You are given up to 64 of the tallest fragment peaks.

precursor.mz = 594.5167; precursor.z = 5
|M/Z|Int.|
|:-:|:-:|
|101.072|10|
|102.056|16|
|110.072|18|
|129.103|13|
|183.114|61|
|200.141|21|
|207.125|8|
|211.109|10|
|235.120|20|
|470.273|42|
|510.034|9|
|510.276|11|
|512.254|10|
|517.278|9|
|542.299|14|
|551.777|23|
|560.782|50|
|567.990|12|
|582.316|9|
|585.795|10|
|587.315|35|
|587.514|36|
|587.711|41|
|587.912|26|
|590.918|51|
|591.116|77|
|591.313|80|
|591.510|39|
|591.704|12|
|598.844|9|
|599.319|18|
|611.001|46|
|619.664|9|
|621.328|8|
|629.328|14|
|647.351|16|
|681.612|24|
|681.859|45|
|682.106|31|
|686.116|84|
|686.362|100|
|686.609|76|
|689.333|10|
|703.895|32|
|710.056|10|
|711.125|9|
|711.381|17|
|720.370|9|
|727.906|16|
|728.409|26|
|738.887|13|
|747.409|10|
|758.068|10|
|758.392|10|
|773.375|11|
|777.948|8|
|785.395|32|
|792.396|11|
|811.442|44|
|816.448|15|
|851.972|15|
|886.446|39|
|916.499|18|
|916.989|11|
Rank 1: QVGGDRVEVTRLLPAGAEPHTWEPTPR
Estimated confidence: good
Elemental formula: C130H206N40O40; Theoretical neutral mass: 2967.5315 Da; Error: +5.3 ppm; Backbone bonds with an ion: 10 of 26; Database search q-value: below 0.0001; Protein: Zinc transport system substrate-binding protein (SAMN02745219_02043, A0A1M6HM04); Protein positions: 50-76; Order taken from the database: Q1-E8, V9-R11, P14-A15, G16-E18, P24-R27
Assigned peaks: a1 at 101.072; immonium E at 102.056; immonium H at 110.072; a2 at 200.141; b2-NH3 at 211.109; y4 at 470.273; y8²⁺ at 512.254; y9-H2O²⁺ at 551.777; y9²⁺ at 560.782; prec-H2O⁵⁺ at 590.918; prec-NH3⁵⁺ at 591.116; y16³⁺ at 591.313; y5 at 599.319; b12-NH3²⁺ at 647.351; y12²⁺ at 689.333; b13-NH3²⁺ at 703.895; y19³⁺ at 710.056; y14²⁺ at 773.375; y6 at 785.395; b16-NH3²⁺ at 816.448; b17-NH3²⁺ at 851.972; y7 at 886.446; b18-NH3²⁺ at 916.499

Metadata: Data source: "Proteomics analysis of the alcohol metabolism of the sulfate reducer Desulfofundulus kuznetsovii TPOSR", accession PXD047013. The biological source of the sample is Desulfofundulus sp. TPOSR. Sample conditions: strain: TPOSR (DSM 110707); genome: GCF_011393055.1; material: cells; treatment: lactate (20 mM) as electron donor; time: mid-exponential phase. The protein sample was treated with trypsin for digestion. Measured on Orbitrap Exploris 480 (HCD).